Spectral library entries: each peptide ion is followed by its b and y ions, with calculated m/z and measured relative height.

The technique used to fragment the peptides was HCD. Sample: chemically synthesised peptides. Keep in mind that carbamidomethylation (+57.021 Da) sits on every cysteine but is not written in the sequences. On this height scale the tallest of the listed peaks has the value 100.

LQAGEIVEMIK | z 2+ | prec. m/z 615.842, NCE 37
147.113 40 y1
242.150 100 b2
260.197 28 y2
313.187 13 b3
391.237 41 y3
499.251 2 b5
520.280 49 y4
619.348 40 y5
732.432 23 y6
861.475 7 y7
918.496 31 y8
989.534 58 y9

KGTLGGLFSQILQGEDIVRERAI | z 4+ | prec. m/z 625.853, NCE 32
132.102 3 y1
186.124 1 b2
203.139 1 y2
287.171 1 b3
314.195 1 b7 2+
359.240 2 y3
372.230 1 y6 2+
387.729 2 b8 2+
400.255 4 b4
428.772 9 y7 2+
431.245 5 b9 2+
457.277 1 b5
466.928 2 y12 3+
486.285 8 y8 2+
488.283 1 y4
495.274 3 b10 2+
514.298 4 b6
550.807 3 y9 2+
551.816 2 b11 2+
576.320 1 y15 3+
579.317 43 y10 2+
627.382 24 b7
643.347 60 y11 2+
699.889 100 y12 2+
700.898 24 b14 2+
756.431 37 y13 2+
774.451 14 b8
820.460 7 y14 2+
861.483 4 b9
863.976 7 y15 2+
937.510 2 y16 2+
989.541 18 b10
1102.625 5 b11

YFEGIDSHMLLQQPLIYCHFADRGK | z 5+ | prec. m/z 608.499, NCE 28
147.113 1 y1
159.092 4 y4 3+
311.139 15 b2
360.235 3 y3
415.717 2 y7 2+
422.873 1 y10 3+
440.182 4 b3
475.206 1 b8 2+
475.262 1 y4
492.919 27 y12 3+
495.732 6 y8 2+
497.203 2 b4
540.726 6 b9 2+
546.299 5 y5
577.264 22 y9 2+
597.268 13 b10 2+
610.287 2 b5
633.806 43 y10 2+
653.810 12 b11 2+
690.348 15 y11 2+
693.368 5 y6
717.840 8 b12 2+
738.874 100 y12 2+
781.869 4 b13 2+
802.904 2 y13 2+
810.400 1 y20 3+
830.427 4 y7
867.102 2 y22 3+
990.457 3 y8
1080.446 3 b9
1153.521 4 y9
1193.530 7 b10
1266.605 1 y10
1306.614 3 b11
1434.672 1 b12

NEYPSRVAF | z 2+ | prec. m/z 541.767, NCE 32
166.086 9 y1
237.123 2 y2
244.093 35 b2
338.692 11 y6 2+
374.175 1 b6 2+
407.156 15 b3
420.224 3 y7 2+
459.227 1 b8 2+
492.293 1 y4
579.325 5 y5
676.378 100 y6
747.342 1 b6
839.441 40 y7
846.410 1 b7
917.448 2 b8
968.484 1 y8

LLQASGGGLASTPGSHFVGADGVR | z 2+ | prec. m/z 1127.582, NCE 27
175.119 19 y1
227.175 7 b2
331.209 75 y3
355.234 22 b3
426.271 11 b4
446.236 11 y4
513.303 8 b5
517.273 4 y5
570.325 3 b6
574.294 41 y6
599.802 3 y12 2+
627.346 7 b7
650.326 3 y13 2+
673.363 20 y7
684.367 17 b8
729.360 3 y15 2+
797.452 19 b9
814.413 3 y17 2+
820.431 20 y8
840.939 5 b18 2+
842.924 3 y18 2+
868.489 20 b10
871.434 11 y19 2+
914.950 17 y20 2+
950.469 17 y21 2+
955.521 4 b11
957.490 13 y9
1014.498 20 y22 2+
1044.522 6 y10
1056.568 18 b12
1071.040 5 y23 2+
1101.544 7 y11
1198.596 100 y12
1299.644 23 y13
1386.676 37 y14
1434.734 5 b16
1457.713 31 y15
1570.797 5 y16
1581.802 8 b17
1627.819 6 y17
1680.870 15 b18
1684.840 7 y18
1741.862 10 y19
1808.929 4 b20
1828.894 8 y20
1899.931 3 y21
1923.956 4 b21

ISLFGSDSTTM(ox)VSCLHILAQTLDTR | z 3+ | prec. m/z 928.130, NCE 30
175.119 10 y1
201.123 49 b2
276.167 100 y2
314.207 23 b3
461.276 5 b4
605.325 28 y5
605.329 28 b6
733.384 26 y6
764.401 25 y13 2+
804.421 48 y7
813.935 8 y14 2+
887.453 19 y15 2+
917.505 67 y8
937.977 22 y16 2+
988.501 18 y17 2+
1030.589 39 y9
1032.017 39 y18 2+
1089.530 34 y19 2+
1089.532 34 b20 2+
1133.046 25 y20 2+
1161.557 98 y21 2+
1167.648 39 y10
1235.091 28 y22 2+
1280.732 10 y11
1527.795 20 y13

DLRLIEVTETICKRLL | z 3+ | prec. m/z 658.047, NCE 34
132.102 27 y1
229.118 24 b2
245.186 17 y2
345.210 21 y5 2+
370.719 10 b6 2+
385.219 5 b3
401.287 15 y3
401.752 15 y6 2+
420.253 4 b7 2+
452.276 37 y7 2+
470.777 17 b8 2+
498.303 11 b4
516.797 14 y8 2+
529.382 24 y4
535.298 4 b9 2+
567.321 24 y9 2+
611.388 24 b5
689.413 100 y5
740.430 91 b6
794.461 5 y13 2+
802.497 45 y6
839.499 45 b7
864.477 6 b14 2+
903.544 49 y7
940.546 21 b8
1032.587 27 y8
1069.589 23 b9
1133.635 16 y9
1170.636 13 b10

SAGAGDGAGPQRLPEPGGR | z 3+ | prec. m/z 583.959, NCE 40
159.076 54 b2
175.119 27 y1
216.098 62 b3
232.140 3 y2
287.135 4 b4
289.162 4 y3
344.156 1 b5
386.215 100 y4
441.251 3 y8 2+
515.257 3 y5
553.807 12 y10 2+
582.318 30 y11 2+
612.310 37 y6
617.836 10 y12 2+
646.347 90 y13 2+
703.860 13 y14 2+
725.394 11 y7
732.371 44 y15 2+
767.890 13 y16 2+
796.400 43 y17 2+